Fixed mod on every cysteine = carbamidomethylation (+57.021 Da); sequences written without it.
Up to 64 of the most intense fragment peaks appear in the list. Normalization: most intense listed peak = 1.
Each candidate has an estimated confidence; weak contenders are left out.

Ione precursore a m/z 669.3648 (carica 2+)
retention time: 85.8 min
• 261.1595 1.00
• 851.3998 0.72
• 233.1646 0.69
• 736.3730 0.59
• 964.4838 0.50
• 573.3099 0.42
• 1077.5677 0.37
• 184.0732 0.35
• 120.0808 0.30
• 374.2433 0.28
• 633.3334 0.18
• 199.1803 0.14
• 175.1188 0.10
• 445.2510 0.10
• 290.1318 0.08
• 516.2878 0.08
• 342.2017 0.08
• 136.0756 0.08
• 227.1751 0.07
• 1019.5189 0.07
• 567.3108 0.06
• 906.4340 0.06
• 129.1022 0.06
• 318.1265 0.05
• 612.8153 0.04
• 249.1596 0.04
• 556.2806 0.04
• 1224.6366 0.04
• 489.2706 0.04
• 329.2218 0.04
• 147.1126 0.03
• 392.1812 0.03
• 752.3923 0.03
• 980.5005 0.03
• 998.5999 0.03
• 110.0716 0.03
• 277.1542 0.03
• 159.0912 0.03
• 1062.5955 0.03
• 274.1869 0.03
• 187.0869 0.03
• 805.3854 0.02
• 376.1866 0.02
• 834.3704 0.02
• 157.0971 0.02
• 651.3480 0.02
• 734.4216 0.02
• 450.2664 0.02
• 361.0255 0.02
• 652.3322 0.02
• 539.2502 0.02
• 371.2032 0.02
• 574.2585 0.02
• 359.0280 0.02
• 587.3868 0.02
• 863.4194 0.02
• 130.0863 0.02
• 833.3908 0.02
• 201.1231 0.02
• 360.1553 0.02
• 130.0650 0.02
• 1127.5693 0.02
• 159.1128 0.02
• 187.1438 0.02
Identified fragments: 175.1188 y1 +R, 274.1869 y2 +V, 445.2510 y4 +GN, 516.2878 y5 +A, 573.3099 y6 +G, 736.3730 y7 +Y, 851.3998 y8 +D, 964.4838 y9 +L, 1077.5677 y10 +L, 1224.6366 y11 +F, 612.8153 y11 2+, 261.1595 b2 +LF, 374.2433 b3 +L, 371.2032 y3-NH3, 556.2806 y6-NH3, 833.3908 y8-H2O, 834.3704 y8-NH3, 233.1646 a2, 199.1803 int. LL-CO, 227.1751 int. LL, 342.2017 int. LLD, 392.1812 int. LDY, 489.2706 int. FLLD, 120.0808 F immonium, 136.0756 Y immonium
Proposed peptides:
1. LFLLDYGAGNVR	99%
Modifications: none
Monoisotopic mass: 1336.7139 Da
Mass error: +0.8 ppm
Matched intensity: 78%
Bonds covered: 10 of 11
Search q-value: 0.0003
Precursor neutral mass: 1336.715 Da

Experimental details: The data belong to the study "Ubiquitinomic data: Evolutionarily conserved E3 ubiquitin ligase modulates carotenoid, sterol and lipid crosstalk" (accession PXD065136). The sample is from Phaffia rhodozyma. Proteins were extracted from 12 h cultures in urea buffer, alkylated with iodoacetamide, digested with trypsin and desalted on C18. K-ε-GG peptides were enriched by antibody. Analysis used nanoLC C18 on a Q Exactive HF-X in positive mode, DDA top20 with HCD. Experimental condition: strain: CBS 6938; material: cells; time: 12 h culture; extract: K-ε-GG ubiquitin remnant peptide enrichment. Enzyme used for proteolysis: trypsin. Instrument and fragmentation method: Q Exactive HF-X, HCD.